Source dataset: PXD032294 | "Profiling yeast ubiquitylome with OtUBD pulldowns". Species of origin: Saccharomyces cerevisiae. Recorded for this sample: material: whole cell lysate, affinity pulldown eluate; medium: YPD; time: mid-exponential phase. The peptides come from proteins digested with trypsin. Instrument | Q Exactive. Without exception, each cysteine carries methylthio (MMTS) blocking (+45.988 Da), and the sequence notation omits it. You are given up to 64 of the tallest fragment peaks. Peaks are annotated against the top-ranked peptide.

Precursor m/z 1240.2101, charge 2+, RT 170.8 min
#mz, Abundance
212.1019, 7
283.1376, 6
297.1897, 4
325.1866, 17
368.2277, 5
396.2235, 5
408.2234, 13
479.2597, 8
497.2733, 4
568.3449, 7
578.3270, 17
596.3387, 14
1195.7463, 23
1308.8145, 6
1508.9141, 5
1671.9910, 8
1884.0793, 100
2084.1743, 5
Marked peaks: 212.1019 [int PN], 283.1376 [b3], 325.1866 [int PNI], 368.2277 [y3-NH3], 396.2235 [b4], 479.2597 [b5-H2O], 497.2733 [b5], 568.3449 [a6], 578.3270 [b6-H2O], 596.3387 [b6], 1195.7463 [y11], 1308.8145 [y12], 1508.9141 [y14], 1671.9910 [y15], 1884.0793 [y17], 2084.1743 [y19]
Proposed peptide: APNITVPDYSIIPTSVLVTLLPR
Certainty: fairly high, 90%
Modified residues: none
Mass error: -1.7 ppm
Intensity explained: 93%
Bonds covered: 8 of 22
Taxon: Saccharomyces cerevisiae
Observed mass: 2478.406 Da
Residues the ladder does not order: A1-N3, P7-D8, S10-I11, P13-R23